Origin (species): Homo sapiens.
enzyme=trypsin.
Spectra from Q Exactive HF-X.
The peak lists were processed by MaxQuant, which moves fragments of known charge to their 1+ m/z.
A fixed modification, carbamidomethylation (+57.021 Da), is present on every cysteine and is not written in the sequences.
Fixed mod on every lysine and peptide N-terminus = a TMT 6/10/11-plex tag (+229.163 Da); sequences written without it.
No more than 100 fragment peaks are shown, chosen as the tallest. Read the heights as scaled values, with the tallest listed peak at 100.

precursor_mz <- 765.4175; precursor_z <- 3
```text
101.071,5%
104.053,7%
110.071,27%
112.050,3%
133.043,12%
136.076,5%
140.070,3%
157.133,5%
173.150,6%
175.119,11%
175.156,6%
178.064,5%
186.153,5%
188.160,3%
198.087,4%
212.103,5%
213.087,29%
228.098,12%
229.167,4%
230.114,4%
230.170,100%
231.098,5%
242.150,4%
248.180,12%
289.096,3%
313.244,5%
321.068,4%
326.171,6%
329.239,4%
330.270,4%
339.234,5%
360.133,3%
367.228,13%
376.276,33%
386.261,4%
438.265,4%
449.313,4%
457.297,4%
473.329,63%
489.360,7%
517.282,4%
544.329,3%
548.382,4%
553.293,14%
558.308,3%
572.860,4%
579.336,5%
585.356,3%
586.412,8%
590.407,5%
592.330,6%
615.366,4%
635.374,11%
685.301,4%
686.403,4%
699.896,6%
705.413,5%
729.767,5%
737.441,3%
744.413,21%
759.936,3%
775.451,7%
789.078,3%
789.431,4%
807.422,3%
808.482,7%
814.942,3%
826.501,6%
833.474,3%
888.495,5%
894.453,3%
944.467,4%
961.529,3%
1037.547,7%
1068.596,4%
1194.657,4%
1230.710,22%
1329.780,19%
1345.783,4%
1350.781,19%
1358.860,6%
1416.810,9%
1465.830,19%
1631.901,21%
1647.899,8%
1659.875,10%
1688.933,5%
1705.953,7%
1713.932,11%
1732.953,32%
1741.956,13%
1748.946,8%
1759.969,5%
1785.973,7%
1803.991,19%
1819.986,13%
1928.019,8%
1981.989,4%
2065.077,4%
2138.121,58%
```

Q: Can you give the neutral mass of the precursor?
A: 2293.231 Da = 3 × (m/z − 1.00728).

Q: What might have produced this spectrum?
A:
1. HADIYDKVSGDMQK	99%

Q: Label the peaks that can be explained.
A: 376.276 y1; 635.374 y3; 807.422 y5; 894.453 y6; 1350.781 y8; 814.942 y10(2+); 1741.956 y11; 1928.019 y13; 367.228 b1; 438.265 b2; 553.293 b3; 944.467 b6; 744.413 b9(2+); 1659.875 b11; 339.234 a1; 101.071 imm(Q); 104.053 imm(M); 110.071 imm(H); 136.076 imm(Y); 230.170 whole tag

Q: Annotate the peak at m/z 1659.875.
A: The ion b11 accounts for m/z 1659.875: the first 11 residues (HADIYDKVSGD), charge 1+.

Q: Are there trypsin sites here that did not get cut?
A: 1, on the C-terminal side of K7.

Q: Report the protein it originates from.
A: 14 kDa phosphohistidine phosphatase (PHPT1, Q9NRX4), residues 53 to 66.

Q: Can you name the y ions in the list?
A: y1, y3, y5, y6, y8, y10, y11 and y13.